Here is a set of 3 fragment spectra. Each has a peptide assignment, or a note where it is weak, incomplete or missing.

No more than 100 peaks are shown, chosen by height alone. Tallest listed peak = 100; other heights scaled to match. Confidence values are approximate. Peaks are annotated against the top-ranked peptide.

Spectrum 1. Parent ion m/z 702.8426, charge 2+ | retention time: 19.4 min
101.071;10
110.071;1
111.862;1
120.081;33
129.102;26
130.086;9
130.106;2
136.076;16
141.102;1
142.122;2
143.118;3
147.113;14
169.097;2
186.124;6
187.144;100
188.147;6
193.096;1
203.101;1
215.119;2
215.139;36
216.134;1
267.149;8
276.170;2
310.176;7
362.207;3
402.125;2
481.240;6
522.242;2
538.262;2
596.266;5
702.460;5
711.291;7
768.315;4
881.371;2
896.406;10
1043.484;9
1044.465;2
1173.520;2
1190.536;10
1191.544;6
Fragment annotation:
- y(1), 147.113
- y(2), 310.176
- y(4), 481.240
- y(5), 596.266
- y(6), 711.291
- y(7), 896.406
- y(8), 1043.484
- y(8)^2, 522.242
- y(9), 1190.536
- b(2), 215.139
- b(3), 362.207
- y(1)-H2O, 129.102
- y(1)-NH3, 130.086
- y(9)-NH3, 1173.520
- a(2), 187.144
- DDGN internal, 402.125
- immonium F, 120.081
- immonium Y, 136.076
- y(1)-H2O+i, 130.106
- a(2)+i, 188.147
- y(9)+i, 1191.544
Sequence: TIFFK[+57.0215]DDGNYK, likely, 70%

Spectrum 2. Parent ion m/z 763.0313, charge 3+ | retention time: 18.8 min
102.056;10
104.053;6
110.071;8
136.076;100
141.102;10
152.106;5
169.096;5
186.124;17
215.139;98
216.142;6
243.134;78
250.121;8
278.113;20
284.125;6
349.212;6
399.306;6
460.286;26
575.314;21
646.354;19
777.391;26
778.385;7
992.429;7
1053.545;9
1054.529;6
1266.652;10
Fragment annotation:
- y(3), 460.286
- y(4), 575.314
- y(5), 646.354
- y(6), 777.391
- y(8), 1053.545
- y(10), 1266.652
- b(2), 243.134
- a(2), 215.139
- YN-CO internal, 250.121
- YN internal, 278.113
- immonium E, 102.056
- immonium M, 104.053
- immonium H, 110.071
- immonium Y, 136.076
- a(2)+i, 216.142
Sequence: LEYNYNSHNVYIMADK[+57.0215]QK, unlikely, 30% or LEYNYNSHNVYIMADKQK[+57.0215], unlikely, 10%

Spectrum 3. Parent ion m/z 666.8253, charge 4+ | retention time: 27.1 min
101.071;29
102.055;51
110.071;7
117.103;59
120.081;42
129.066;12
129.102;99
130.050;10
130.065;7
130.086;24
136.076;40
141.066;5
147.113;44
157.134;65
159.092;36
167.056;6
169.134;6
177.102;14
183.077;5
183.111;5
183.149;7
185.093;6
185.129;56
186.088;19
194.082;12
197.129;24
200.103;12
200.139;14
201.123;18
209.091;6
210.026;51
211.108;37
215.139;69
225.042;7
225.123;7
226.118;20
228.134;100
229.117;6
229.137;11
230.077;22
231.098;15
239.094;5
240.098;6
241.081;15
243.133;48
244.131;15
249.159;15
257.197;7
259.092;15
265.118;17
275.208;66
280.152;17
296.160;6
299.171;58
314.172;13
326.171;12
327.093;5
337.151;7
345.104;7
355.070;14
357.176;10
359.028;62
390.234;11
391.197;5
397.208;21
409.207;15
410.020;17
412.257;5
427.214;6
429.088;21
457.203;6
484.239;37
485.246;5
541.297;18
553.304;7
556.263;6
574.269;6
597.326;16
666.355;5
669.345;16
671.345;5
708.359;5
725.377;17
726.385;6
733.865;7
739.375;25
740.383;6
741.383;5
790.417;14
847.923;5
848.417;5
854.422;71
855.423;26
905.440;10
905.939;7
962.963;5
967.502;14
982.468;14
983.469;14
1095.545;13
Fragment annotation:
- y(1), 147.113
- y(2), 275.208
- y(3), 390.234
- y(4), 553.304
- y(5), 739.375
- y(7), 982.468
- y(8), 1095.545
- y(10)^2, 669.345
- y(11)^2, 733.865
- y(12)^2, 790.417
- y(13)^2, 847.923
- y(14)^2, 905.440
- b(2), 228.134
- b(3), 299.171
- b(4), 412.257
- b(5), 541.297
- y(1)-H2O, 129.102
- y(1)-NH3, 130.086
- y(2)-H2O, 257.197
- b(2)-NH3, 211.108
- a(2), 200.139
- ALE-H2O internal, 296.160
- ALE internal, 314.172
- NN[+0.9840]D internal, 345.104
- LEN internal, 357.176
- immonium Q, 101.071
- immonium E, 102.055
- immonium Y, 136.076
- immonium W, 159.092
- b(2)+i, 229.137
- y(5)+i, 740.383
- y(5)+2i, 741.383
- y(14)^2+i, 905.939
- y(7)+i, 983.469
Sequence: VQALEEANN[+0.9840]DLENKIQDWYDKK, likely, 75% or VQALEEAN[+0.9840]NDLENKIQDWYDKK, unlikely, 20%
Protein's organism: Homo sapiens

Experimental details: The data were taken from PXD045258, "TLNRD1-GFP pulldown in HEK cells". This sample is of Homo sapiens origin. Recorded for this sample: strain: HEK293T; material: cell lysate; genotype: transient expression of GFP; treatment: GFP bait (control); medium: DMEM with 10% fetal bovine serum; extract: GFP-Trap pulldown. The protein sample was treated with trypsin for digestion. Mass spectrometer: Orbitrap Fusion Lumos. Fragmentation method: HCD.